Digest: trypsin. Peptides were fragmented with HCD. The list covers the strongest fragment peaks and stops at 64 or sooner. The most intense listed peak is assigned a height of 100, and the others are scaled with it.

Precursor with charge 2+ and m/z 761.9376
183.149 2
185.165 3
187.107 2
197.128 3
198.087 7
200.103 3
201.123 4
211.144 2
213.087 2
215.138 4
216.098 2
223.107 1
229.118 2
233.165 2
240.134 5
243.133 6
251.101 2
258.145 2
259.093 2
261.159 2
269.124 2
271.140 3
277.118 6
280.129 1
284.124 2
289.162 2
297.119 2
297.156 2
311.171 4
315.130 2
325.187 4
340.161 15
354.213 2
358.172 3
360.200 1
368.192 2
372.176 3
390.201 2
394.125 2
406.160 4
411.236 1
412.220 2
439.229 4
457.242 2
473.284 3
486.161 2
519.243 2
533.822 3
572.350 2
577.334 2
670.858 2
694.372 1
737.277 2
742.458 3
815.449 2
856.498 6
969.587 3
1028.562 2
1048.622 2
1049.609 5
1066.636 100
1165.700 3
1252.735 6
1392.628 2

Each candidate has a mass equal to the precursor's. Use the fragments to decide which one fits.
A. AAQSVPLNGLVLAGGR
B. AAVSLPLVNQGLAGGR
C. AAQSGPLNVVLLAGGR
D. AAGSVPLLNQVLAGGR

Select A (AAQSVPLNGLVLAGGR).

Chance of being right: 0.99
Fragment assignments:
ion	m/z
y3+	289.162
y4+	360.200
y5+	473.284
y6+	572.350
y8+	742.458
y9+	856.498
y10+	969.587
y11+	1066.636
y11++	533.822
y12+	1165.700
y13+	1252.735
b3+	271.140
b4+	358.172
b5+	457.242
y11-NH3+	1049.609
b4-H2O+	340.161
b5-H2O+	439.229
internal PL-CO	183.149
internal SV	187.107
internal VP	197.128
internal QS-H2O	198.087
internal AQ	200.103
internal PL	211.144
internal QS	216.098
internal PLN	325.187
internal QSVP	412.220